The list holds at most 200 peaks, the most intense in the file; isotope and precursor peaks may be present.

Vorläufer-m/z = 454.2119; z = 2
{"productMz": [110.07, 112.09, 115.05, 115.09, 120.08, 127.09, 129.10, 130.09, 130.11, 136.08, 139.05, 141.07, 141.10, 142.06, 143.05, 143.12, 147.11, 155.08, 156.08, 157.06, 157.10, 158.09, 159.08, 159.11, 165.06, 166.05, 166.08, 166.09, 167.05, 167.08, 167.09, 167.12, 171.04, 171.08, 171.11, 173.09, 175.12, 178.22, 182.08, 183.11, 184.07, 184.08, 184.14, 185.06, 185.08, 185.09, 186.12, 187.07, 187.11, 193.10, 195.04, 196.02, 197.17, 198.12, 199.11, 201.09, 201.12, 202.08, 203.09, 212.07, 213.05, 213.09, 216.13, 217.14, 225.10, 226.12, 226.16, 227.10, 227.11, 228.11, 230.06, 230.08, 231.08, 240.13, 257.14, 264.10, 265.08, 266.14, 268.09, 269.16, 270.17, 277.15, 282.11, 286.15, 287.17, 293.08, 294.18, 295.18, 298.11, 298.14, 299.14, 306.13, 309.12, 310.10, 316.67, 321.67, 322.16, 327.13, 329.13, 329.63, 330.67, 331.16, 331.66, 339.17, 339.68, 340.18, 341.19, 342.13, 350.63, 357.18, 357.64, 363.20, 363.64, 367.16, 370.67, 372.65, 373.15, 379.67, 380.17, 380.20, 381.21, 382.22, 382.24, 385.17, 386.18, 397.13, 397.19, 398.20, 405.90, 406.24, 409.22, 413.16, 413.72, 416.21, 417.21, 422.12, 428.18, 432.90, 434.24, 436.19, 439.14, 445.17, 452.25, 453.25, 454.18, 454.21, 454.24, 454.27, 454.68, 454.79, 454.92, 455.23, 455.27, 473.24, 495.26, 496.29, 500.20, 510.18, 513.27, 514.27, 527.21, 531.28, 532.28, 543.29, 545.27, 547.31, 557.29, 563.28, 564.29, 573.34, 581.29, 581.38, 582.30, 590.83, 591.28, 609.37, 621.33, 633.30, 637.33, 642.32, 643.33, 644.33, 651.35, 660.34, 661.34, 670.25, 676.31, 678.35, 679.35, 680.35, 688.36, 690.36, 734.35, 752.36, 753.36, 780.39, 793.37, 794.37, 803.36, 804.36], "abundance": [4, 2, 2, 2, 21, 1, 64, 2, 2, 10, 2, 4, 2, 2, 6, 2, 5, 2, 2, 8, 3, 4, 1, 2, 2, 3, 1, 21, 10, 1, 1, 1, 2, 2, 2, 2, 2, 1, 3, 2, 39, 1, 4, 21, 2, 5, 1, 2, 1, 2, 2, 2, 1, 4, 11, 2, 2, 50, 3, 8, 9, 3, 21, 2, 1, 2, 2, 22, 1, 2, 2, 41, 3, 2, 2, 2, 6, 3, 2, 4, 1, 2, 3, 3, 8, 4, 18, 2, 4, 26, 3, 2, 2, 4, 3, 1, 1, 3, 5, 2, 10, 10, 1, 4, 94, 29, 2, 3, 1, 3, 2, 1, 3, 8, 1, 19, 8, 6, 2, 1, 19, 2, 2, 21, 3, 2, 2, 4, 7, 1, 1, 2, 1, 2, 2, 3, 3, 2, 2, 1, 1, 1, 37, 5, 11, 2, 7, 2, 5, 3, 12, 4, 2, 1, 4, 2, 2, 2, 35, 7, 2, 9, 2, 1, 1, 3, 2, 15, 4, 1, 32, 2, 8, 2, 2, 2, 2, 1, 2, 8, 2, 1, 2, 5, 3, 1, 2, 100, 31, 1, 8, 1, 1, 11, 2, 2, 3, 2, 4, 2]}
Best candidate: NDPEASKF
Assignment confidence: near certain, 99%
Modified residues: none
Chemical formula: C39H58N10O15
Precursor mass error: +1.0 ppm
Cleavages seen: 7 of 7
From protein: Inorganic pyrophosphatase 2, mitochondrial (PPA2, Q9H2U2)
Marked peaks: 120.08 [F immonium] | 141.07 [internal AS-H2O] | 159.08 [internal AS] | 166.09 [y1] | 167.09 [y1 M+1] | 173.09 [internal EA-CO] | 185.09 [internal DP-CO] | 198.12 [internal SK-H2O] | 199.11 [internal PE-CO] | 201.09 [internal EA] | 202.08 [a2] | 203.09 [a2 M+1] | 212.07 [b2-H2O] | 213.05 [b2-NH3] | 213.09 [internal DP] | 216.13 [internal SK] | 217.14 [internal SK M+1] | 227.10 [internal PE] | 228.11 [internal PE M+1] | 230.08 [b2] | 231.08 [b2 M+1] | 269.16 [internal ASK-H2O] | 270.17 [internal ASK-H2O M+1] | 277.15 [y2-NH3] | 287.17 [internal ASK] | 294.18 [y2] | 295.18 [y2 M+1] | 298.14 [internal PEA] | 299.14 [internal PEA M+1] | 309.12 [b3-H2O] | 310.10 [b3-NH3] | 327.13 [b3] | 330.67 [y6-H2O²⁺] | 331.16 [y6-NH3²⁺] | 331.66 [y6-NH3²⁺ M+1] | 339.68 [y6²⁺] | 340.18 [y6²⁺ M+1] | 342.13 [internal DPE] | 363.20 [y3-H2O] | 381.21 [y3] | 382.22 [y3 M+1] | 385.17 [internal PEAS] | 386.18 [internal PEAS M+1] | 397.19 [y7²⁺] | 413.16 [internal DPEA] | 416.21 [internal EASK] | 434.24 [y4-H2O] | 439.14 [b4-NH3] | 452.25 [y4] | 453.25 [y4 M+1] | 510.18 [b5-NH3] | 513.27 [internal PEASK] | 514.27 [internal PEASK M+1] | 527.21 [b5] | 563.28 [y5-H2O] | 564.29 [y5-H2O M+1] | 581.29 [y5] | 582.30 [y5 M+1] | 660.34 [y6-H2O] | 661.34 [y6-H2O M+1] | 678.35 [y6] | 679.35 [y6 M+1] | 680.35 [y6 M+2] | 793.37 [y7] | 794.37 [y7 M+1]

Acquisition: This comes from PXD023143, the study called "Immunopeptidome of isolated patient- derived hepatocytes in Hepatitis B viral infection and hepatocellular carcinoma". Origin (species): Homo sapiens. HLA-I immunoprecipitation from isolated hepatocytes; peptides eluted with 0.15% TFA, 10 kDa filtered, C18/HLB desalted; nanoLC (50 cm C18, 2 h gradient) on Orbitrap Fusion Lumos, positive mode, DDA with HCD fragmentation. The workflow contained no protease digestion step. The instrument was Orbitrap Fusion Lumos, and the fragmentation method was HCD.